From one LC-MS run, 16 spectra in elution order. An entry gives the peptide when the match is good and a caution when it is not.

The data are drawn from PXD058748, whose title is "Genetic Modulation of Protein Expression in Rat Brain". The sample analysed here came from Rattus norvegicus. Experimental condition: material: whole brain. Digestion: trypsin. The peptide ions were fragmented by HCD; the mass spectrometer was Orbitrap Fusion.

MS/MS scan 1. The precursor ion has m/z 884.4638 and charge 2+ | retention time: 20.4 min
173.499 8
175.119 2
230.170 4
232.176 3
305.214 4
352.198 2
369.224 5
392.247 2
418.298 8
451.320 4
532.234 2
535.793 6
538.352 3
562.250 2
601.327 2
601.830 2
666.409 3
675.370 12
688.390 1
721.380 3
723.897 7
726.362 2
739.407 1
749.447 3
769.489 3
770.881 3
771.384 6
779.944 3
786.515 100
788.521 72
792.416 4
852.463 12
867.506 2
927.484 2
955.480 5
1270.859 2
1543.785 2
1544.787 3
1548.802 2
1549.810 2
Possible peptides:
* (+304.21)-SGSANAYM(+15.99)QSK(+304.21) (90%)
Formula: C62[13C]14H124N16[15N]4O25S
Precursor neutral mass: 1766.913 Da
Marked peaks:
m/z 305.214: tag ion
m/z 392.247: b1
m/z 451.320: y1
m/z 538.352: y2
m/z 666.409: y3
m/z 721.380: b5
m/z 749.447: y4-CH4SO
m/z 792.416: b6
m/z 852.463: p-CH4SO^2+
m/z 927.484: a7
m/z 955.480: b7

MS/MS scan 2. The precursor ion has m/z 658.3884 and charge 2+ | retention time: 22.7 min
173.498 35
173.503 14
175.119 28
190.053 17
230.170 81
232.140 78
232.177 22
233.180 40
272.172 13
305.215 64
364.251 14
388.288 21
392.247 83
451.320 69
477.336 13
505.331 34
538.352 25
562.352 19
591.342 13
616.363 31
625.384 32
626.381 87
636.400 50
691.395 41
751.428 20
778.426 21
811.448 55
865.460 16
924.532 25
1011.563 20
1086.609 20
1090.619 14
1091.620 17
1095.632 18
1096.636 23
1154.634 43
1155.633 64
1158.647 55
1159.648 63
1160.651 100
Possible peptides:
* (+304.21)-SIGESSK(+304.21) (90%)
* (+304.21)-SLGESSK(+304.21) (10%)
Mass alone cannot separate the I and L versions.
Formula: C44[13C]14H100N10[15N]4O19
Precursor neutral mass: 1314.762 Da
Marked peaks (top candidate):
m/z 305.215: tag ion
m/z 364.251: a1
m/z 392.247: b1
m/z 451.320: y1
m/z 477.336: a2
m/z 505.331: b2
m/z 538.352: y2
m/z 562.352: b3
m/z 625.384: y3
m/z 691.395: b4
m/z 778.426: b5
m/z 811.448: y5
m/z 865.460: b6
m/z 924.532: y6

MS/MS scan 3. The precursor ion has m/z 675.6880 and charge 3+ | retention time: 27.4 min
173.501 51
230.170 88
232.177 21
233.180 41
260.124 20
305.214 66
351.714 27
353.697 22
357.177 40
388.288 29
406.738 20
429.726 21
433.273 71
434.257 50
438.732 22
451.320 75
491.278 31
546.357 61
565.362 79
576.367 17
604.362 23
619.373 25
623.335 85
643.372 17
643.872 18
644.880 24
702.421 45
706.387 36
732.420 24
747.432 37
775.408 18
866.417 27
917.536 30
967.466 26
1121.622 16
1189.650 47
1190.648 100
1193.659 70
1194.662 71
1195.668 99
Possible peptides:
* (+304.21)-QLC(+57.02)C(+57.02)TVEQHNK(+304.21) (99%)
Formula: C72[13C]14H143N21[15N]4O26S2
Precursor neutral mass: 2024.042 Da
Marked peaks:
m/z 305.214: tag ion
m/z 351.714: y3^2+
m/z 357.177: internal-VEQ
m/z 433.273: b1
m/z 451.320: y1
m/z 546.357: b2
m/z 565.362: y2
m/z 702.421: y3
m/z 706.387: b3
m/z 866.417: b4
m/z 967.466: b5

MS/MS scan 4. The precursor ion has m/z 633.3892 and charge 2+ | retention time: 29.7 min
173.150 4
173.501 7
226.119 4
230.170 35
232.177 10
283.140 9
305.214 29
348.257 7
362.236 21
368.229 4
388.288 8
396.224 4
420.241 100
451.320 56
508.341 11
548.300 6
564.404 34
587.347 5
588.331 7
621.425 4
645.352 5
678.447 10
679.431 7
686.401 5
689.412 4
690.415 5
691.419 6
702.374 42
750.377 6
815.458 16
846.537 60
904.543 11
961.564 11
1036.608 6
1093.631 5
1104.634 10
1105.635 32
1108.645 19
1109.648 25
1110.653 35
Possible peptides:
* (+304.21)-GEPGLGK(+304.21) (40%)
* (+304.21)-DPGAIGK(+304.21) (25%)
The evidence is split between these peptides.
Precursor neutral mass: 1264.764 Da
Marked peaks (top candidate):
m/z 305.214: tag ion
m/z 362.236: b1
m/z 451.320: y1
m/z 508.341: y2
m/z 588.331: b3
m/z 621.425: y3
m/z 645.352: b4
m/z 678.447: y4
m/z 815.458: b6
m/z 904.543: y6

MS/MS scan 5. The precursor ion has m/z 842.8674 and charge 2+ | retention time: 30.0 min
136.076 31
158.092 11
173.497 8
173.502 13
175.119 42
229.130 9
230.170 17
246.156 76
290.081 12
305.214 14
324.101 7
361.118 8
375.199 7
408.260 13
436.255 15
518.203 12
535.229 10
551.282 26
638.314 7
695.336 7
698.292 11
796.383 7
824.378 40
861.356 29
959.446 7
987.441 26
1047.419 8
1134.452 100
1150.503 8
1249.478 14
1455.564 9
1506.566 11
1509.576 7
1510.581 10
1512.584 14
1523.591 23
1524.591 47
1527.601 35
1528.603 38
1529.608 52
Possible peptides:
* (+304.21)-MDSGEYYC(+57.02)EAR (99%)
Formula: C64[13C]7H106N16[15N]2O25S2
Precursor neutral mass: 1683.720 Da
Marked peaks:
m/z 136.076: immonium Y
m/z 158.092: y1-NH3
m/z 175.119: y1
m/z 229.130: y2-NH3
m/z 246.156: y2
m/z 290.081: internal-C(+57.02)E
m/z 305.214: tag ion
m/z 324.101: internal-YC(+57.02)
m/z 361.118: internal-C(+57.02)EA
m/z 375.199: y3
m/z 408.260: a1
m/z 436.255: b1
m/z 518.203: y4-NH3
m/z 535.229: y4
m/z 551.282: b2
m/z 638.314: b3
m/z 695.336: b4
m/z 698.292: y5
m/z 796.383: a5
m/z 824.378: b5
m/z 861.356: y6
m/z 959.446: a6
m/z 987.441: b6
m/z 1047.419: y8
m/z 1134.452: y9
m/z 1150.503: b7
m/z 1249.478: y10

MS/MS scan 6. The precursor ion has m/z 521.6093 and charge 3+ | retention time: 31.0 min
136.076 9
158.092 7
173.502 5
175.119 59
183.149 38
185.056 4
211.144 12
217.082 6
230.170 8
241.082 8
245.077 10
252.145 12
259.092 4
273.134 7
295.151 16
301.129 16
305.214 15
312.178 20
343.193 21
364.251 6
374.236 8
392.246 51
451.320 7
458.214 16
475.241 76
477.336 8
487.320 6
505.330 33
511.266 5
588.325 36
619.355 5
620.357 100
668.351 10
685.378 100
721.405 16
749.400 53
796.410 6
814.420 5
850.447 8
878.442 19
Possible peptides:
* (+304.21)-SLDEEPIYHR (99%)
Formula: C63[13C]7H108N16[15N]2O22
Precursor neutral mass: 1561.806 Da
Marked peaks:
m/z 136.076: immonium Y
m/z 158.092: y1-NH3
m/z 175.119: y1
m/z 183.149: internal-PI-CO
m/z 211.144: internal-PI
m/z 217.082: internal-DE-CO
m/z 241.082: internal-EE-H2O
m/z 245.077: internal-DE
m/z 259.092: internal-EE
m/z 273.134: internal-YH-CO
m/z 295.151: y2-NH3
m/z 301.129: internal-YH
m/z 305.214: tag ion
m/z 312.178: y2
m/z 343.193: y5^2+
m/z 364.251: a1
m/z 392.246: b1
m/z 458.214: y3-NH3
m/z 475.241: y3
m/z 477.336: a2
m/z 487.320: b2-H2O
m/z 505.330: b2
m/z 511.266: internal-PIYH
m/z 588.325: y4
m/z 620.357: b3
m/z 668.351: y5-NH3
m/z 685.378: y5
m/z 721.405: a4
m/z 749.400: b4
m/z 796.410: y6-H2O
m/z 814.420: y6
m/z 850.447: a5
m/z 878.442: b5

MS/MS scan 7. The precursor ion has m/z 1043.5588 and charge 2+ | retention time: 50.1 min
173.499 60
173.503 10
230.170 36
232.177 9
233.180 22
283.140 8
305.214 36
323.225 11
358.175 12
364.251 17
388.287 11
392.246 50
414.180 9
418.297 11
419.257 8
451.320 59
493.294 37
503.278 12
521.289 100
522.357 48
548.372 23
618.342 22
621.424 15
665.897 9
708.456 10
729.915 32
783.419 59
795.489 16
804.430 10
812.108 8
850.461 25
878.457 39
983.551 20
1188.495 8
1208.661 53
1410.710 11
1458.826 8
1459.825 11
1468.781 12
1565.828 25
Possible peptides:
* (+304.21)-SEPPYPQGMSSVAK(+304.21) (99%)
Formula: C80[13C]14H150N18[15N]4O28S
Precursor neutral mass: 2085.103 Da
Marked peaks:
m/z 283.140: internal-PQG
m/z 305.214: tag ion
m/z 358.175: internal-PPY
m/z 364.251: a1
m/z 392.246: b1
m/z 414.180: internal-PQGM
m/z 451.320: y1
m/z 493.294: a2
m/z 503.278: b2-H2O
m/z 521.289: b2
m/z 522.357: y2
m/z 618.342: b3
m/z 621.424: y3
m/z 708.456: y4
m/z 783.419: y12^2+
m/z 795.489: y5
m/z 850.461: a5
m/z 878.457: b5
m/z 983.551: y7
m/z 1208.661: y9
m/z 1468.781: y11
m/z 1565.828: y12

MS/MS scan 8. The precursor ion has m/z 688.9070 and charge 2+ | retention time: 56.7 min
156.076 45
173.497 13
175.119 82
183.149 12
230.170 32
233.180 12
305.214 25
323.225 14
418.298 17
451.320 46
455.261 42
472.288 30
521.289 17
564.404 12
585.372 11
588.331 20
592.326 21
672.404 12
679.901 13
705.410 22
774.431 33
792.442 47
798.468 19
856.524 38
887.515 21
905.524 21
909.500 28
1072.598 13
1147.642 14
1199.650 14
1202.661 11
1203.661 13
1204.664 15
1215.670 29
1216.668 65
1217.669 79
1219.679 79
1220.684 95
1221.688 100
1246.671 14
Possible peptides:
* (+304.21)-SEALSLPTVR (99%)
Formula: C54[13C]7H106N14[15N]2O19
Precursor neutral mass: 1375.799 Da
Marked peaks:
m/z 175.119: y1
m/z 305.214: tag ion
m/z 455.261: y4-NH3
m/z 472.288: y4
m/z 521.289: b2
m/z 585.372: y5
m/z 592.326: b3
m/z 672.404: y6
m/z 679.901: p-H2O^2+
m/z 705.410: b4
m/z 774.431: b5-H2O
m/z 792.442: b5
m/z 856.524: y8
m/z 887.515: b6-H2O
m/z 905.524: b6

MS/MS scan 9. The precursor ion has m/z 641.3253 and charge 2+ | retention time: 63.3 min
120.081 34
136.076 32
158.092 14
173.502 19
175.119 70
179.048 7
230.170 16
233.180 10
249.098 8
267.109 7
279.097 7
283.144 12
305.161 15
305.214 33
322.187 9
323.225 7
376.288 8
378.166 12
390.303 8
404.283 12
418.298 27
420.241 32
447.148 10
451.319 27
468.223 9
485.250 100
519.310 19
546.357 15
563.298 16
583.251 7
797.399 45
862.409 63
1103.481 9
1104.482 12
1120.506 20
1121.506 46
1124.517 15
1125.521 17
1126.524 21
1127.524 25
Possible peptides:
* (+304.21)-DVYDYFR (99%)
Formula: C54[13C]7H85N11[15N]2O17
Precursor neutral mass: 1280.636 Da
Marked peaks:
m/z 120.081: immonium F
m/z 136.076: immonium Y
m/z 158.092: y1-NH3
m/z 175.119: y1
m/z 279.097: internal-YD
m/z 305.161: y2-NH3
m/z 305.214: tag ion
m/z 322.187: y2
m/z 378.166: internal-VYD
m/z 420.241: b1
m/z 468.223: y3-NH3
m/z 485.250: y3
m/z 519.310: b2
m/z 583.251: y4-NH3
m/z 797.399: b4
m/z 862.409: y6

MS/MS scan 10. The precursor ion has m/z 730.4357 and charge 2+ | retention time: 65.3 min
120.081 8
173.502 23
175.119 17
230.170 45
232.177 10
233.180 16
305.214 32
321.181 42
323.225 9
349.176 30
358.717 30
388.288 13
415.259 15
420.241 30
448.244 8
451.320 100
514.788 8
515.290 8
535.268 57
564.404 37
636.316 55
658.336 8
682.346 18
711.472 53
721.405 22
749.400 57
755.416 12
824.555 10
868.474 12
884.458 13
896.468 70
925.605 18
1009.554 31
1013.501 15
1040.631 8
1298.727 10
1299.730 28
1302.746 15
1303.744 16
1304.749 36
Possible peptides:
* (+304.21)-DDTIFIK(+304.21) (85%)
* (+304.21)-DDTLFLK(+304.21) (10%)
Mass alone cannot separate the I and L versions.
Formula: C55[13C]14H112N10[15N]4O19
Precursor neutral mass: 1458.857 Da
Marked peaks (top candidate):
m/z 120.081: immonium F
m/z 305.214: tag ion
m/z 420.241: b1
m/z 451.320: y1
m/z 535.268: b2
m/z 564.404: y2
m/z 636.316: b3
m/z 711.472: y3
m/z 721.405: a4
m/z 749.400: b4
m/z 824.555: y4
m/z 868.474: a5
m/z 896.468: b5
m/z 925.605: y5
m/z 1009.554: b6
m/z 1040.631: y6

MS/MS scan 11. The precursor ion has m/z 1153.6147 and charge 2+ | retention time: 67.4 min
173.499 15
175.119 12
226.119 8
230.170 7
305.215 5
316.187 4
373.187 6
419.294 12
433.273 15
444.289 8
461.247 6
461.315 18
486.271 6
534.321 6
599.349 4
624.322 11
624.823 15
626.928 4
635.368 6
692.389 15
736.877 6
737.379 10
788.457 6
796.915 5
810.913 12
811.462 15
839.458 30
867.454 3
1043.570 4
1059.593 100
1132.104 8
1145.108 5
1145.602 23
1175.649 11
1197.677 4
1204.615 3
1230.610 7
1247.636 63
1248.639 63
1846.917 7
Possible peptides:
* (+304.21)-RPTEIC(+57.02)ADPQFIIGGATR (90%)
Formula: C94[13C]7H165N27[15N]2O30S
Precursor neutral mass: 2305.215 Da
Marked peaks:
m/z 175.119: y1
m/z 305.215: tag ion
m/z 373.187: internal-PQF
m/z 461.247: y5
m/z 461.315: b1
m/z 486.271: internal-PQFI
m/z 736.877: b10^2+
m/z 737.379: b10^2+ iso1
m/z 788.457: b4
m/z 1043.570: b6-H2O
m/z 1059.593: y10
m/z 1145.108: p-NH3^2+
m/z 1230.610: b8-NH3
m/z 1247.636: b8
m/z 1248.639: b8 iso1

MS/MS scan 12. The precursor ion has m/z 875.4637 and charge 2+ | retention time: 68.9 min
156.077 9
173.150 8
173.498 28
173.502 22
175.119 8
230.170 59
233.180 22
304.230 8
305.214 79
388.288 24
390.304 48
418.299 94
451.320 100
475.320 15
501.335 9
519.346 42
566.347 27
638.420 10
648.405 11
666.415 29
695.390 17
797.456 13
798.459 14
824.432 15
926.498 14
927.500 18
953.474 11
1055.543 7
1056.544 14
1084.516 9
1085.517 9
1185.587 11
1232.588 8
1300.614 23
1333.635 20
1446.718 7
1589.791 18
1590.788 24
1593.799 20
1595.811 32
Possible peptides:
* (+304.21)-LTFMEEEDK(+304.21) (99%)
Formula: C65[13C]14H126N12[15N]4O25S
Precursor neutral mass: 1748.913 Da
Marked peaks:
m/z 305.214: tag ion
m/z 390.304: a1
m/z 418.299: b1
m/z 451.320: y1
m/z 501.335: b2-H2O
m/z 519.346: b2
m/z 566.347: y2
m/z 638.420: a3
m/z 648.405: b3-H2O
m/z 666.415: b3
m/z 695.390: y3
m/z 797.456: b4
m/z 824.432: y4
m/z 926.498: b5
m/z 953.474: y5
m/z 1055.543: b6
m/z 1084.516: y6
m/z 1085.517: y6 iso1

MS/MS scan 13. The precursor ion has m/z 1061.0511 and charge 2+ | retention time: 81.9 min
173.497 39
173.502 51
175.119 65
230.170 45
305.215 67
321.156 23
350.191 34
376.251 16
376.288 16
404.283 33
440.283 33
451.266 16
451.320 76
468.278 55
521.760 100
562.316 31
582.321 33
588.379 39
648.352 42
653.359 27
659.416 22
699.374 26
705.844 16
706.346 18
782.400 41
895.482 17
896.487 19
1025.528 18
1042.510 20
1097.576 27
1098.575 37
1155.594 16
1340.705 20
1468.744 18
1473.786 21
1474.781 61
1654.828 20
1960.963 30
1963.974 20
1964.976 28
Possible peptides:
* (+304.21)-YNAELESGNQFLLYR (99%)
Formula: C90[13C]7H146N22[15N]2O29
Precursor neutral mass: 2120.088 Da
Marked peaks:
m/z 175.119: y1
m/z 305.215: tag ion
m/z 321.156: y2-NH3
m/z 440.283: a1
m/z 451.266: y3
m/z 468.278: b1
m/z 582.321: b2
m/z 653.359: b3
m/z 782.400: b4
m/z 895.482: b5
m/z 896.487: b5 iso1
m/z 1097.576: y9
m/z 1468.744: y12

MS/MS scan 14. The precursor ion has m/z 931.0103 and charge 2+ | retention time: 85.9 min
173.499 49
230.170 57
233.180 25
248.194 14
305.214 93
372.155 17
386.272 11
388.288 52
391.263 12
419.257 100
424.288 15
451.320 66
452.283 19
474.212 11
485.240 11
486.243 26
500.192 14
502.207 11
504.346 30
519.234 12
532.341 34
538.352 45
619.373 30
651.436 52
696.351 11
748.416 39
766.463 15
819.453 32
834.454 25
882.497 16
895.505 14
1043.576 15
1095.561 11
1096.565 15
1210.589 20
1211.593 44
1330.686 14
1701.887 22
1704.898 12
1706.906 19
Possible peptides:
* (+304.21)-NISEAFEDLSK(+304.21) (99%)
Formula: C70[13C]14H135N15[15N]4O27
Precursor neutral mass: 1860.006 Da
Marked peaks:
m/z 305.214: tag ion
m/z 391.263: a1
m/z 419.257: b1
m/z 451.320: y1
m/z 504.346: a2
m/z 532.341: b2
m/z 538.352: y2
m/z 619.373: b3
m/z 651.436: y3
m/z 748.416: b4
m/z 766.463: y4
m/z 819.453: b5
m/z 895.505: y5
m/z 1095.561: b7
m/z 1096.565: b7 iso1
m/z 1210.589: b8

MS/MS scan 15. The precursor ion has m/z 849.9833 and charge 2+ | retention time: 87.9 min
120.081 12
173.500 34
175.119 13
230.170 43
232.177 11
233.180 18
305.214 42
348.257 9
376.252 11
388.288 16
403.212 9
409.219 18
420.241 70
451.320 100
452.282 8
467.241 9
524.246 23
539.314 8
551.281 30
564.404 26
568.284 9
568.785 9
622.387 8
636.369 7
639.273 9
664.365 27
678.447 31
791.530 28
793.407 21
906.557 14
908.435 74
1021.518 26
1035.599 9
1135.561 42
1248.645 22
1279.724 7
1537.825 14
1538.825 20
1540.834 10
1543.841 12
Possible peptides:
* (+304.21)-DMLEDLNIK(+304.21) (99%)
Formula: C62[13C]14H129N13[15N]4O23S
Precursor neutral mass: 1697.952 Da
Marked peaks:
m/z 305.214: tag ion
m/z 420.241: b1
m/z 451.320: y1
m/z 551.281: b2
m/z 564.404: y2
m/z 636.369: a3
m/z 664.365: b3
m/z 678.447: y3
m/z 791.530: y4
m/z 793.407: b4
m/z 906.557: y5
m/z 908.435: b5
m/z 1021.518: b6
m/z 1035.599: y6
m/z 1135.561: b7
m/z 1248.645: b8
m/z 1279.724: y8

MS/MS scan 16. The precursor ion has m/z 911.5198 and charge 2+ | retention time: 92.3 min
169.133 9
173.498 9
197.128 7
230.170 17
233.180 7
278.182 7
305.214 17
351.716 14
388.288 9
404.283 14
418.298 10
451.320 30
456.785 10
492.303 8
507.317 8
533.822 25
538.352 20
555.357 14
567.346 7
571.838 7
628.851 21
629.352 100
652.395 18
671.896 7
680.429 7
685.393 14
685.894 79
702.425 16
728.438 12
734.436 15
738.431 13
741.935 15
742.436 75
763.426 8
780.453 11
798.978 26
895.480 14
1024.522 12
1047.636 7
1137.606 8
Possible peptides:
* (+304.21)-VYLFNFPEGK(+304.21) (90%)
Formula: C76[13C]14H134N14[15N]4O21
Precursor neutral mass: 1821.025 Da
Marked peaks:
m/z 305.214: tag ion
m/z 404.283: b1
m/z 451.320: y1
m/z 567.346: b2
m/z 680.429: b3
m/z 734.436: y4
Probable co-eluting peptide: (+304.21)-K(+304.21)FEEDLLLLEDQNSK(+304.21) (3+), giving y2 538.352, y3 652.395, y4 780.453, y5 895.480, y6 1024.522, y7 1137.606